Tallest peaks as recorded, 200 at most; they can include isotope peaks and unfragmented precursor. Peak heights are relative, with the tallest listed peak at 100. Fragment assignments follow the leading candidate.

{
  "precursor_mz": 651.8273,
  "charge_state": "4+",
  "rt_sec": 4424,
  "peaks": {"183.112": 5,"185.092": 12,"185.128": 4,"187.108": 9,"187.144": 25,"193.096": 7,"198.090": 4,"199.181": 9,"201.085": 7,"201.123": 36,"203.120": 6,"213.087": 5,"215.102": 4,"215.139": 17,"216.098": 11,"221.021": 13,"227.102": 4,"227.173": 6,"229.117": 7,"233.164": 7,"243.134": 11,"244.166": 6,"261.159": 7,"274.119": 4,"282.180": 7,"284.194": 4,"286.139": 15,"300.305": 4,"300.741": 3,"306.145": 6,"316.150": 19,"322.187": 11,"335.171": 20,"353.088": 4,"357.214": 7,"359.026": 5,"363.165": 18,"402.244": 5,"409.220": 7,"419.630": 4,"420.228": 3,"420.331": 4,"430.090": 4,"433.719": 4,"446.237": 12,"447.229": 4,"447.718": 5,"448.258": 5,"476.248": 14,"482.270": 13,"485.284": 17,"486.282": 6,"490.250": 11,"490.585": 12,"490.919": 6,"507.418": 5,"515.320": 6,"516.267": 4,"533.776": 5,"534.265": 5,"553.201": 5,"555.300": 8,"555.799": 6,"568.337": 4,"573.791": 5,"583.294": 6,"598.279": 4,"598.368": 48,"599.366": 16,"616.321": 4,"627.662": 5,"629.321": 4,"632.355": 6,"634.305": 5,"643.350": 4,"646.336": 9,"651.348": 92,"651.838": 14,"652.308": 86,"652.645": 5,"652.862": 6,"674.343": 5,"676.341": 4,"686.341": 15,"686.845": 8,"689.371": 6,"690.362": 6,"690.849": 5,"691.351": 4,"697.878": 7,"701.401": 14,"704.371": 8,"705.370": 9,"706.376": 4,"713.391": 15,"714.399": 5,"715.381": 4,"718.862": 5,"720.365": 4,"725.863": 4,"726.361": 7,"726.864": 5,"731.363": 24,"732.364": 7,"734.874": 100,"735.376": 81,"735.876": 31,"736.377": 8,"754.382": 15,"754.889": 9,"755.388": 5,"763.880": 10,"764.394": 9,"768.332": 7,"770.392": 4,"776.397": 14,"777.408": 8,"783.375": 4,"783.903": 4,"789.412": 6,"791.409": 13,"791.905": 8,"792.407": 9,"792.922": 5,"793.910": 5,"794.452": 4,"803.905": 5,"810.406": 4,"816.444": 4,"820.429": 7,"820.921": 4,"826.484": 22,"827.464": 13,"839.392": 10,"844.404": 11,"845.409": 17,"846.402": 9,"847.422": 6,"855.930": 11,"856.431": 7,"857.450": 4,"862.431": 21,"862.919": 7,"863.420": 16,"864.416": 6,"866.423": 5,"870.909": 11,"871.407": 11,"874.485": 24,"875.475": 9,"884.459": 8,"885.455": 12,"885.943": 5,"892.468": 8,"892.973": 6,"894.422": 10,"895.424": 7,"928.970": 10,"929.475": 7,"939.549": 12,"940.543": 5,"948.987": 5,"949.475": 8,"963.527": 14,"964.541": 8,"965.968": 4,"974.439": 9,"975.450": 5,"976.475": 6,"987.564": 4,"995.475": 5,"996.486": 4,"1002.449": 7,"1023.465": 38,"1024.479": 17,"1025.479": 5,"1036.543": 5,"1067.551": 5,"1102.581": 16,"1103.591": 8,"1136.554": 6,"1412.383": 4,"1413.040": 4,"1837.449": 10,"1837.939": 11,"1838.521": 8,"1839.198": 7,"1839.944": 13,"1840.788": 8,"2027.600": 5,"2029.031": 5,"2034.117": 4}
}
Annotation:
y3+ +INR	402.244
y4+ +I	515.320
y5+ +W	701.401
y6+ +D	816.444
y8++ +RH	555.300
y10++ +FD	686.341
y11++ +P	734.874
y11+++	490.250
y12++ +L	791.409
y13++ +E	855.930
y15++ +GY	965.968
b5+	674.343
b6+ +G	731.363
b7+ +Y	894.422
b7++	447.718
b8+ +E	1023.465
b9+ +L	1136.554
b11++ +PF	690.849
y11-H2O++	725.863
y11-NH3++	726.361
y13-NH3++	847.422
y14-NH3++	928.970
b14-H2O++	885.943
a7+	866.423
a8+	995.475
internal PFDRHD	768.332
y11+++ M+1	490.585
y11+++ M+2	490.919
y8++ M+1	555.799
y10++ M+1	686.845
b11++ M+1	691.351
y11-NH3++ M+1	726.864
b6+ M+1	732.364
y11++ M+1	735.376
y11++ M+2	735.876
y11++ M+3	736.377
y12++ M+1	791.905
y12++ M+2	792.407
y13++ M+1	856.431
b7+ M+1	895.424
y14-NH3++ M+1	929.475
a8+ M+1	996.486
Matches:
1. IRSWMGYELPFDRHDWIINR: 90%
Modified residues: none | Formula: C120H174N34O30S | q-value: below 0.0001 | From protein: Holocytochrome c-type synthase (HCCS, P53701) | Residues: 198-217 | Measured neutral mass: 2603.280 Da | Order not shown by the fragments: I1-M5, R13-H14, I18-R20

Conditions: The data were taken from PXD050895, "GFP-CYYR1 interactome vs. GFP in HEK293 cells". The biological source of the sample is Homo sapiens. The sample: strain: HEK293; material: cell lysate; extract: GFP-Trap affinity pull-down. The sample was digested using trypsin. Spectra were recorded on Q Exactive HF-X using HCD fragmentation.